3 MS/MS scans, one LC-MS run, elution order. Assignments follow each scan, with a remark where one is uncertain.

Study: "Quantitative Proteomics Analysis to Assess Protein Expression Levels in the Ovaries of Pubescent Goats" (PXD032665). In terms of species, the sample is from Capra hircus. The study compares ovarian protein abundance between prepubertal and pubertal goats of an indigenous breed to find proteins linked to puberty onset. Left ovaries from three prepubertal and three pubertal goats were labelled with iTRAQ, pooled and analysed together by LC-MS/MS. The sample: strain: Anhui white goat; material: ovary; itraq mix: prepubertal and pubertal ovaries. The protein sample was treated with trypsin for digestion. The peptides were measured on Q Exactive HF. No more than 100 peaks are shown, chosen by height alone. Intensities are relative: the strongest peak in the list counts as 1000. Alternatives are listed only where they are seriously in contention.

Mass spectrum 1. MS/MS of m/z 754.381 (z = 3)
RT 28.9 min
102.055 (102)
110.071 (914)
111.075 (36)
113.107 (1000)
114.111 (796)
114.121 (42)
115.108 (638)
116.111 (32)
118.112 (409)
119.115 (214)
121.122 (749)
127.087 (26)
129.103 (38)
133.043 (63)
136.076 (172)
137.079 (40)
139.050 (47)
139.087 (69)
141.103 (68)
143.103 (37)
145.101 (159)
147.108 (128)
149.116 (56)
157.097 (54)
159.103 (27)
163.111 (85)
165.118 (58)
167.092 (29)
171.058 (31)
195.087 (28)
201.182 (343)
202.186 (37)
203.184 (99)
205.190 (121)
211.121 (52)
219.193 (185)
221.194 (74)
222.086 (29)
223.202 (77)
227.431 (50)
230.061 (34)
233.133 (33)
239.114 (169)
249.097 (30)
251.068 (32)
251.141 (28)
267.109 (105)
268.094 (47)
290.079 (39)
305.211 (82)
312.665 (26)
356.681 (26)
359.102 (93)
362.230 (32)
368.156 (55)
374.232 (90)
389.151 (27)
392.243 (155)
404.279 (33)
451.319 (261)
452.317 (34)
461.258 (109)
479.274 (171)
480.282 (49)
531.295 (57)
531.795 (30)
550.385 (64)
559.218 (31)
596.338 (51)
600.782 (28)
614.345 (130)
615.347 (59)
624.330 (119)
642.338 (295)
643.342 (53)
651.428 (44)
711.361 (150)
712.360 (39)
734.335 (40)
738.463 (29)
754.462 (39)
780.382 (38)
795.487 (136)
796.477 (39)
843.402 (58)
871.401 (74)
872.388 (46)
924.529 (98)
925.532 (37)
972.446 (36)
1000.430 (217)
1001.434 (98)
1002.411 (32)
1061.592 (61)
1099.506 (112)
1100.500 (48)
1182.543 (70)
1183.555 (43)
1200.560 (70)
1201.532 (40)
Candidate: unknown

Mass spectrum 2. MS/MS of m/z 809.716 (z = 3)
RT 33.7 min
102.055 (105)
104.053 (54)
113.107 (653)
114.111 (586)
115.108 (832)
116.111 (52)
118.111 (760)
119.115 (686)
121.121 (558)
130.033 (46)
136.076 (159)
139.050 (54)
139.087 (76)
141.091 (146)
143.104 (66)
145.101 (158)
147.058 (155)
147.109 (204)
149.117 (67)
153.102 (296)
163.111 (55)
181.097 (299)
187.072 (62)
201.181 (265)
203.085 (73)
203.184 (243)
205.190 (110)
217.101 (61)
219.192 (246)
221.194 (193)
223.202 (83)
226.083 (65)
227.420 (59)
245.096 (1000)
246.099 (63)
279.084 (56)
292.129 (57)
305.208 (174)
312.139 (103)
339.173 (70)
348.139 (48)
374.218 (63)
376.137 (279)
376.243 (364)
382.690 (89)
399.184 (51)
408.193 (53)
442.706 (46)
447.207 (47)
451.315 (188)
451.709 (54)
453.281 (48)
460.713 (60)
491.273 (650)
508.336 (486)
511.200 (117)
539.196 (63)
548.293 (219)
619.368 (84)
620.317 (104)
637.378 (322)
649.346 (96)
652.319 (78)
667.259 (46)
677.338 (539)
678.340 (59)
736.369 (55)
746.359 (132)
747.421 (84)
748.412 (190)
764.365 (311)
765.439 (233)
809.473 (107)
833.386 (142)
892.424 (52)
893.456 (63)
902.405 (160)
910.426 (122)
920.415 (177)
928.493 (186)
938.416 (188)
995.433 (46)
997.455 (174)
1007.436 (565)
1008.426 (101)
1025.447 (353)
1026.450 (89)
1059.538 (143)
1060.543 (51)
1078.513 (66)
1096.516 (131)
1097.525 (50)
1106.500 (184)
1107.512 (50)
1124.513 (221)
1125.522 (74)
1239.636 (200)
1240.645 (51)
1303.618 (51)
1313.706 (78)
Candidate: (+304.21)-ADGESC(+71.04)SVPM(+15.99)MYQEGK(+304.21)
Reliability: weak, 60%
Lower-ranked matches: (+304.21)-ADGESC(+71.04)SVP(+15.99)MMYQEGK(+304.21) (very weak, 30%); none of these (very weak, 10%)
Positional isomers that this scan does not fully resolve.
Protein's organism: Capra hircus
Peak annotations, assuming the first: 245.096 internal PM(+15.99), 115.108 reporter ion, 118.111 reporter ion, 119.115 reporter ion, 113.107 reporter ion, 491.273 b2+, 114.111 reporter ion, 1007.436 b7-H2O+, 121.121 reporter ion, 677.338 b4+, 508.336 y2+, 376.243 b1+, 1025.447 b7+, 637.378 y3+, 764.365 b5+, 765.439 y4+, 1124.513 b8+, 548.293 b3+, 748.412 y4-NH3+, 451.315 y1+, 938.416 b6+, 928.493 y5+, 1106.500 b8-H2O+, 920.415 b6-H2O+, 997.455 a7+, 305.208 cleaved tag, 136.076 imm. Y, 1059.538 y6+, 746.359 b5-H2O+, 1096.516 a8+, 102.055 imm. E, 620.317 y8-CH4SO++, 1026.450 b7+ iso1, 619.368 y3-H2O+, 747.421 y4-H2O+, 652.319 y8++, 1125.522 b8+ iso1, 539.196 internal PM(+15.99)MY, 374.218 y4-H2O++, 246.099 internal PM(+15.99) iso1, 187.072 internal GE, 678.340 b4+ iso1, 292.129 internal YQ, 736.369 y10-H2O++, 104.053 imm. M, 116.111 reporter ion, 1303.618 y8+, 1060.543 y6+ iso1, 1097.525 a8+ iso1, 1107.512 b8-H2O+ iso1

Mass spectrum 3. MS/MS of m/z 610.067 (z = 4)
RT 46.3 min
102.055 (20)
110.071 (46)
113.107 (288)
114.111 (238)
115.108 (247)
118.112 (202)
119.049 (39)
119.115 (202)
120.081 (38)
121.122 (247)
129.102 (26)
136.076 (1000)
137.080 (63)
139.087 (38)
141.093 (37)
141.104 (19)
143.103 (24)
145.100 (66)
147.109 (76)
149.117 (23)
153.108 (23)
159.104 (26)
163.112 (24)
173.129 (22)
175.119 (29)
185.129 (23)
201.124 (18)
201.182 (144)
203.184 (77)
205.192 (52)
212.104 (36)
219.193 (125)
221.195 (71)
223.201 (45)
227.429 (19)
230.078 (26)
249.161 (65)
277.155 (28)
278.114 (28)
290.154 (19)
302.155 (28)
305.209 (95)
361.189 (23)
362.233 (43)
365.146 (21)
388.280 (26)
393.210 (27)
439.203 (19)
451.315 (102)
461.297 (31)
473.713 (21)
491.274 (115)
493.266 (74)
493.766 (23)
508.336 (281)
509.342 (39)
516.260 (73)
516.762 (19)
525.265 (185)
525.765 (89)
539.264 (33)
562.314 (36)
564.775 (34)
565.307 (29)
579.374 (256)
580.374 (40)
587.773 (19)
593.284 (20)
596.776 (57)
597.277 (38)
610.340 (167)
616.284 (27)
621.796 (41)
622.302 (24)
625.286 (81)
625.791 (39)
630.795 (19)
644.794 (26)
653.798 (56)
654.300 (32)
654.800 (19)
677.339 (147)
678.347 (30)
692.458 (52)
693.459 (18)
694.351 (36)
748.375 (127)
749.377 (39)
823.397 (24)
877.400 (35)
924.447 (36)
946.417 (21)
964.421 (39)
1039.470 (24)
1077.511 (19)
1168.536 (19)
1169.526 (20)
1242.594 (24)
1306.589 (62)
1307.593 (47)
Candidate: (+304.21)-GEADAM(+15.99)S(-18.01)LDGGYLYIAGK(+304.21)
Reliability: strong, 90%
Backbone bonds with an ion: 12 of 17
Peak annotations: 136.076 imm. Y, 113.107 reporter ion, 508.336 y2+, 579.374 y3+, 115.108 reporter ion, 121.122 reporter ion, 114.111 reporter ion, 119.115 reporter ion, 118.112 reporter ion, 677.339 b4+, 748.375 b5+, 491.274 b2+, 451.315 y1+, 305.209 cleaved tag, 249.161 internal YL-CO, 137.080 imm. Y iso1, 1306.589 b11+, 692.458 y4+, 1307.593 b11+ iso1, 362.233 b1+, 580.374 y3+ iso1, 964.421 b7+, 509.342 y2+ iso1, 749.377 b5+ iso1, 562.314 b3+, 877.400 b6-H2O+, 678.347 b4+ iso1, 277.155 internal YL, 278.114 internal GGY, 230.078 internal DGG, 1242.594 b11-CH4SO+, 185.129 internal IA, 946.417 b7-H2O+, 102.055 imm. E, 1077.511 b8+, 693.459 y4+ iso1